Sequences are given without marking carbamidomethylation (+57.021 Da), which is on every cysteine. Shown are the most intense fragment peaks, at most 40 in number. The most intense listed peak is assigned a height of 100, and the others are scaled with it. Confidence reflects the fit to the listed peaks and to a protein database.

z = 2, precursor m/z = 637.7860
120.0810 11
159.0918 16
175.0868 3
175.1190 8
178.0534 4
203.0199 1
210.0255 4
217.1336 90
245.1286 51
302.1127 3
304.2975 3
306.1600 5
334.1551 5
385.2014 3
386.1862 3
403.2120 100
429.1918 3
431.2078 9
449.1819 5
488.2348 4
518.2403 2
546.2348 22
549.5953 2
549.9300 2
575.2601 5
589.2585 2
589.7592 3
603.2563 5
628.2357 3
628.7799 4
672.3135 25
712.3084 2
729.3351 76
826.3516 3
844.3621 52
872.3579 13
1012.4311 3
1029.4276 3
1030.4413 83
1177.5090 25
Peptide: PFWDGPGDPMR
Confidence: 99%
Mods: none; Chemical formula: C58H79N15O16S; Calculated mass: 1273.5550 Da; Matched intensity: 95%; Source protein: Serine/threonine-protein phosphatase 1 regulatory subunit 10 (PPP1R10, Q96QC0); Organism: Homo sapiens; Neutral mass: 1273.557 Da
Interpreted peaks: 403.21 is y3, 217.13 is a2, 1030.44 is y9, 729.34 is y7, 844.36 is y8, 245.13 is b2, 1177.51 is y10, 672.31 is y6, 546.23 is b4, 159.09 is imm W, 872.36 is b8, 120.08 is imm F, 431.21 is b3, 175.12 is y1, 334.16 is int FW, 603.26 is b5, 575.26 is y5, 449.18 is int FWD, 306.16 is y2, 628.78 is prec-H2O(2+), 386.19 is y3-NH3, 302.11 is int WD, 1012.43 is y9-H2O, 385.20 is y3-H2O, 826.35 is y8-H2O, 589.76 is y10(2+) M+1, 518.24 is y4, 589.26 is y10(2+), 712.31 is y7-NH3

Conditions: The specimen is from Homo sapiens. Sample conditions: strain: U2OS; material: cells; method: Q Exactive HF; fraction: F1. Fragmentation by HCD.